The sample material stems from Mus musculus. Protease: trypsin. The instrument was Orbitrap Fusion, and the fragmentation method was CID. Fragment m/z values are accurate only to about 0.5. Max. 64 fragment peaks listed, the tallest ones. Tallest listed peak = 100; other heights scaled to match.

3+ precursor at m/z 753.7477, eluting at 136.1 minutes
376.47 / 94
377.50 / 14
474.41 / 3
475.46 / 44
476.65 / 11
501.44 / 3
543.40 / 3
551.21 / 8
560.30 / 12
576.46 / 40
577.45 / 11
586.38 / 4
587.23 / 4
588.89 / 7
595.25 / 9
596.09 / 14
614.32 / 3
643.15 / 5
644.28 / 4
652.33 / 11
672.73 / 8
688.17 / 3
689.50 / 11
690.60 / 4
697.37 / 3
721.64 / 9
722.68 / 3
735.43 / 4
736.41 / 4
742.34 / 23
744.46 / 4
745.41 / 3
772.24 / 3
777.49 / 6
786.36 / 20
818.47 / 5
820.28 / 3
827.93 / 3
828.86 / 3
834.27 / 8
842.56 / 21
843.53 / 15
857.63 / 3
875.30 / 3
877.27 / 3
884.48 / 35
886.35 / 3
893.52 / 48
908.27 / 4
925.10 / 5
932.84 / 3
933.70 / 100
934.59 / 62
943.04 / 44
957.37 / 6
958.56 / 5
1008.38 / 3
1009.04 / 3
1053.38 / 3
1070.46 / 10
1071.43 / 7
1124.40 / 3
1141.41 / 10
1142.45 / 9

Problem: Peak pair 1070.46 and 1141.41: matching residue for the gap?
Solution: The separation is 70.95, consistent with alanine (A) at residue mass 71.04.

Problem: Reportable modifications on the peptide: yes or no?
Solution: Yes: a TMT 6/10/11-plex tag on K19.

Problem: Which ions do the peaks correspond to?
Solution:
* 376.47 = y1
* 475.46 = y2
* 576.46 = y3
* 689.50 = y4
* 818.47 = y5
* 595.25 = y9++
* 652.33 = y10++
* 886.35 = b8
* 1070.46 = b10
* 1141.41 = b11
* 721.64 = b14++
* 786.36 = b15++
* 842.56 = b16++
* 933.70 = b18-H2O++
* 377.50 = y1 M+1
* 476.65 = y2 M+1
* 577.45 = y3 M+1
* 690.60 = y4 M+1
* 1071.43 = b10 M+1
* 1142.45 = b11 M+1

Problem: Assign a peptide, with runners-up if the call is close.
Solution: LISLTDENALAGNEELTVK(+229.16)
Est. probability: 99%

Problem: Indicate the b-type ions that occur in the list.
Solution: b8, b10, b11, b14, b15 and b16.

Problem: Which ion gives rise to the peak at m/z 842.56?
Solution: The peak at m/z 842.56 comes from b16++, that is, the first 16 residues (LISLTDENALAGNEEL), charge 2+.

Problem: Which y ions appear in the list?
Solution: y1, y2, y3, y4, y5, y9 and y10.